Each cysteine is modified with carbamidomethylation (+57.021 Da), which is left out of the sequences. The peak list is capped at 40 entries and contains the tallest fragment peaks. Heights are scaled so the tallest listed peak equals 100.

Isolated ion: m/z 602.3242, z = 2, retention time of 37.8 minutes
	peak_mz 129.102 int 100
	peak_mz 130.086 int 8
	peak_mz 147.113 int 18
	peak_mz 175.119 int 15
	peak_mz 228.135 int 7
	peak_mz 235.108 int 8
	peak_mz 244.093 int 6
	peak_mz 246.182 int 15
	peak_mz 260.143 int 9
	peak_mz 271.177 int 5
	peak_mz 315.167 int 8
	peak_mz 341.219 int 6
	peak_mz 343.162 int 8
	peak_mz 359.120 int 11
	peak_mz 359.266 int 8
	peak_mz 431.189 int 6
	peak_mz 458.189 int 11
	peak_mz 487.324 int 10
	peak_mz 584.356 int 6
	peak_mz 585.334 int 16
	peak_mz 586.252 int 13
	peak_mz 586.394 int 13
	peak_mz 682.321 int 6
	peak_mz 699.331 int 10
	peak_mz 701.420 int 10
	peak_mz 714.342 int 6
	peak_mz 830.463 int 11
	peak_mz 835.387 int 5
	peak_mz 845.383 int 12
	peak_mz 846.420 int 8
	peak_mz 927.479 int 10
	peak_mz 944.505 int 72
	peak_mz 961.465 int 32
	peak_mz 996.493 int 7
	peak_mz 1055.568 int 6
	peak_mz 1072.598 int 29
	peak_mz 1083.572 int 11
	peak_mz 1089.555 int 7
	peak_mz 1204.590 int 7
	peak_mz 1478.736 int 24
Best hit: KDVCDIVNIK, probable, 85%
Monoisotopic mass: 1202.6329 Da | Share of listed intensity explained: 26% | Bond coverage: 3 of 9 | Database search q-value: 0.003 | Source protein: Uncharacterized protein (g.31709, A0A1B6FPS0) | Protein positions: 118-127 | Residues the ladder does not order: K1-C4, I6-I9
Marked peaks: {"147.113": "y1+", "586.394": "y5+", "701.420": "y6+", "129.102": "y1-H2O+", "130.086": "y1-NH3+"}

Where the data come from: The peptides come from proteins digested with trypsin. MS used: Orbitrap Fusion Lumos.